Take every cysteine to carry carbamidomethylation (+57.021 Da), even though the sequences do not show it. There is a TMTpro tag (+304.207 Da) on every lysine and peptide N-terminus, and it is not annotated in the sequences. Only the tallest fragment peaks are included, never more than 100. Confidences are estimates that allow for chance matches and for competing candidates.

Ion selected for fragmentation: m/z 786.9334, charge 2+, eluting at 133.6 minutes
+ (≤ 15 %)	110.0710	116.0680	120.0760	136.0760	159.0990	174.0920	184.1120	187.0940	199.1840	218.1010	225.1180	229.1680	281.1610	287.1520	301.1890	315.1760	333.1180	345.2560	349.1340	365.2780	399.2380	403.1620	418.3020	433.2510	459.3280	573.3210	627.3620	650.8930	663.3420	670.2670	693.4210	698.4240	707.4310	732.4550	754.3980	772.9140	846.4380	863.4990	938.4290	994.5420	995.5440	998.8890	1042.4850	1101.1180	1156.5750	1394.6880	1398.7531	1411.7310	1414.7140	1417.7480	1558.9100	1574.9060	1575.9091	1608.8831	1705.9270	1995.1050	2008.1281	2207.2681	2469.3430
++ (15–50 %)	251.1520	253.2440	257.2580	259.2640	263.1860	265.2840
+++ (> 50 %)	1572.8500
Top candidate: LLSNMMLQYR [0.90]
Elemental formula: C63[13C]7H118N16[15N]2O18S2; Explained intensity: 5%; Precursor neutral mass: 1571.852 Da; Residues whose order the peaks leave open: S3-N4, L7-Y9
Peak assignments: 1042.4850 -> y8; 418.3020 -> b1; 732.4550 -> b4; 863.4990 -> b5; 994.5420 -> b6; 1398.7531 -> b9; 938.4290 -> y7-NH3; 136.0760 -> Y immonium

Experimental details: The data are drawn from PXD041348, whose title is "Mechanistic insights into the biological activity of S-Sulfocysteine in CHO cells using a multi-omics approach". Species of origin: Cricetulus griseus. Digested with trypsin. The instrument was timsTOF Pro.